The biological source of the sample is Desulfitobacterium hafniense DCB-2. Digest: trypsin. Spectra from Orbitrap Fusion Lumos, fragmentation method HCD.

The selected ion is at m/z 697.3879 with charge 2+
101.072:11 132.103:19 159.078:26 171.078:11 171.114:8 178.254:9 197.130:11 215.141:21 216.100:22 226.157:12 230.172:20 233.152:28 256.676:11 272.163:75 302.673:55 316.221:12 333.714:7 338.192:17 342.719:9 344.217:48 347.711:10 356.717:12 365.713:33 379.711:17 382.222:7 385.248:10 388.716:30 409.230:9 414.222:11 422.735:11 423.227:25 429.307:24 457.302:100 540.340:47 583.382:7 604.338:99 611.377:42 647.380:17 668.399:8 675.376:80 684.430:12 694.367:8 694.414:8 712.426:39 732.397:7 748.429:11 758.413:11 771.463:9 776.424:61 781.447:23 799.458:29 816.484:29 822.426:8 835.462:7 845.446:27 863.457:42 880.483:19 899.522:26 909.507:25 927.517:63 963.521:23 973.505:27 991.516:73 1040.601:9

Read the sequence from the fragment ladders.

For precursor m/z 697.3879 and charge 2+: neutral mass 1392.761 Da.

Reading the b ions from the N-terminus, with a proton (1.007) as the start:
b1 344.217: +343.210 = N with the terminal +229.16
b2 457.302: +113.085 = L/I
b3 604.338: +147.036 = M(+15.99)
b4 675.376: +71.038 = A
b5 776.424: +101.048 = T
b6 863.457: +87.033 = S
b7 991.516: +128.059 = Q
End of the b ladder to MH+ - H2O: 384.24 = unidentified residues

Putting the steps together: [TMT6plex]-NLM[Oxidation]ATSQ[384.24]. This is not a full sequence. L is written for L/I.

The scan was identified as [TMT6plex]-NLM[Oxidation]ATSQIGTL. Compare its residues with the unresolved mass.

Gap 384.24 -> IGTL (384.237)
The whole peptide comes to 1392.749 Da, against 1392.761 measured.

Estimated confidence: very high
Fragment annotation: 101.072: imm Q | 132.103: y1+ | 159.078: int. GT | 171.114: int. IG | 215.141: y2-H2O+ | 216.100: int. SQ | 230.172: whole tag | 233.152: y2+ | 272.163: y3-H2O+ | 316.221: a1+ | 344.217: b1+ | 385.248: y4-H2O+ | 429.307: a2+ | 457.302: b2+ | 540.340: b3-CH4SO+ | 604.338: b3+ | 611.377: b4-CH4SO+ | 647.380: a4+ | 675.376: b4+ | 712.426: b5-CH4SO+ | 748.429: a5+ | 758.413: b5-H2O+ | 776.424: b5+ | 799.458: b6-CH4SO+ | 835.462: a6+ | 845.446: b6-H2O+ | 863.457: b6+ | 927.517: b7-CH4SO+ | 963.521: a7+ | 973.505: b7-H2O+ | 991.516: b7+ | 1040.601: b8-CH4SO+